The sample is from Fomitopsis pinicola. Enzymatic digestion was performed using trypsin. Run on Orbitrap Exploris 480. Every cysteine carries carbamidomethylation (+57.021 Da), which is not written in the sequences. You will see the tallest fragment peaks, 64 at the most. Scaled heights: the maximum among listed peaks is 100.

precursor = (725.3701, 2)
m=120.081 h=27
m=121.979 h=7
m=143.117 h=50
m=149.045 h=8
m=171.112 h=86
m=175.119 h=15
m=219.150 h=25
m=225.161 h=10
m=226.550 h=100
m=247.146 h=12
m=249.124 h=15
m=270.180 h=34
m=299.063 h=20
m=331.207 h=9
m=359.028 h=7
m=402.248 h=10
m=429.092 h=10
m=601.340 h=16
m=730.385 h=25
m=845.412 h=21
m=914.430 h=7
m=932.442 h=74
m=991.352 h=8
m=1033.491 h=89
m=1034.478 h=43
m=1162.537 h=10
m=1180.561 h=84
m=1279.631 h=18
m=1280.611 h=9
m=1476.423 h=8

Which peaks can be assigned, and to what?
175.119 y1 +R, 331.207 y3 +GV, 402.248 y4 +A, 601.340 y6 +QA, 730.385 y7 +E, 845.412 y8 +D, 932.442 y9 +S, 1033.491 y10 +T, 1180.561 y11 +F, 1279.631 y12 +V, 171.112 b2 +AV, 270.180 b3 +V, 914.430 y9-18, 1162.537 y11-18, 143.117 a2, 219.150 internal VF-28, 247.146 internal VF, 249.124 internal FT, 120.081 immonium F

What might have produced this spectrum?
{"AVVFTSDEQAAGVR": 0.99}

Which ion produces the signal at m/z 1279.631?
Assignment for m/z 1279.631: y12, i.e. the last 12 residues (VFTSDEQAAGVR), charge 1+.